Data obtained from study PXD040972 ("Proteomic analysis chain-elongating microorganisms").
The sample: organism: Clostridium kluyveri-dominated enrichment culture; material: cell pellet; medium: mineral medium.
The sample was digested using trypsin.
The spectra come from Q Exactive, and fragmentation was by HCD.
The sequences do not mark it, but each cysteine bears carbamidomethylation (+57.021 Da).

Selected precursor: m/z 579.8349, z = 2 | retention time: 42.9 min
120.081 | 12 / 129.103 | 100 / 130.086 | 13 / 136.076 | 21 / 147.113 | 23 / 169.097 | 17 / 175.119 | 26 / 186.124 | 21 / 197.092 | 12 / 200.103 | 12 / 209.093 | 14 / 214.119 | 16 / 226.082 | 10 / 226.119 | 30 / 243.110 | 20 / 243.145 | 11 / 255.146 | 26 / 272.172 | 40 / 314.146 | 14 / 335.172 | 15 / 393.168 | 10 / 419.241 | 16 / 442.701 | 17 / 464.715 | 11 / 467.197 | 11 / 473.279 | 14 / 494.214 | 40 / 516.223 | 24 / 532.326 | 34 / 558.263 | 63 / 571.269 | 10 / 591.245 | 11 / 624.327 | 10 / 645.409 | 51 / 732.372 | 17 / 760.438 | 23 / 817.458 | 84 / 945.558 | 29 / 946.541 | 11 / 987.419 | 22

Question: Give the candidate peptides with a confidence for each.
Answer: {"VNKGDILFPR": "99%"}

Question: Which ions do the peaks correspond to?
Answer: {"y7": 817.458, "y5": 645.409, "y2": 272.172, "y4": 532.326, "y8": 945.558, "y1": 175.119, "y2-NH3": 255.146, "y6": 760.438, "a2": 186.124, "b2": 214.119, "y3": 419.241, "y8 2+": 473.279, "immonium F": 120.081, "b2-NH3": 197.092, "internal NK": 243.145}